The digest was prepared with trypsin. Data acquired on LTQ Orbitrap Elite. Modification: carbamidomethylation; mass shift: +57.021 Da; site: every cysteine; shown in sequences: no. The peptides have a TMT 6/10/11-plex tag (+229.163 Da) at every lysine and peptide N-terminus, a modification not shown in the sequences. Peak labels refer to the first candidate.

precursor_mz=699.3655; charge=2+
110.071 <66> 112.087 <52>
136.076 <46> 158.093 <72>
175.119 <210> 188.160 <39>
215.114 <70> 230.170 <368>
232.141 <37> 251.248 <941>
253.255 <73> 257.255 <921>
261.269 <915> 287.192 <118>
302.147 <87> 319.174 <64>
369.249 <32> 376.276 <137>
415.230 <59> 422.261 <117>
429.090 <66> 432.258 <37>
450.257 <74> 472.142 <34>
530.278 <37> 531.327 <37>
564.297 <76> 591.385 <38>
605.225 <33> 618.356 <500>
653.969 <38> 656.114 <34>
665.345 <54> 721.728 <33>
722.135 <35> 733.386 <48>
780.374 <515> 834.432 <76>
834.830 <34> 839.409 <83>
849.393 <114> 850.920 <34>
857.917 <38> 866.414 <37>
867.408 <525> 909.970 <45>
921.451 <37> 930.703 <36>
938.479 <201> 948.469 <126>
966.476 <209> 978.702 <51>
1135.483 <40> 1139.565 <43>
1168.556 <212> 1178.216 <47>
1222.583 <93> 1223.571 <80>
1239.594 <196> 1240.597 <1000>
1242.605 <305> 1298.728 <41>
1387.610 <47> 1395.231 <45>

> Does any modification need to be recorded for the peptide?
The answer is no.

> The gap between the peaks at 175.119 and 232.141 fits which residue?
The gap comes to 57.022. The residue that fits is glycine (G), residue mass 57.021.

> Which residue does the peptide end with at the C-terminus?
Arginine, symbol R.

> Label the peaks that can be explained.
175.119 y_1 +R; 232.141 y_2 +G; 319.174 y_3 +S; 432.258 y_4 +L; 531.327 y_5 +V; 618.356 y_6 +S; 733.386 y_7 +D; 834.432 y_8 +T; 948.469 y_9 +N; 287.192 b_1 +G; 450.257 b_2 +Y; 564.297 b_3 +N; 665.345 b_4 +T; 780.374 b_5 +D; 867.408 b_6 +S; 966.476 b_7 +V; 158.093 y_1-NH3; 215.114 y_2-NH3; 302.147 y_3-NH3; 415.230 y_4-NH3; 849.393 b_6-H2O; 422.261 a_2; 839.409 a_6; 938.479 a_7; 112.087 immonium R-NH3; 136.076 immonium Y; 230.170 cleaved tag

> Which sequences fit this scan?
1) GYNTDSVLSGR 99%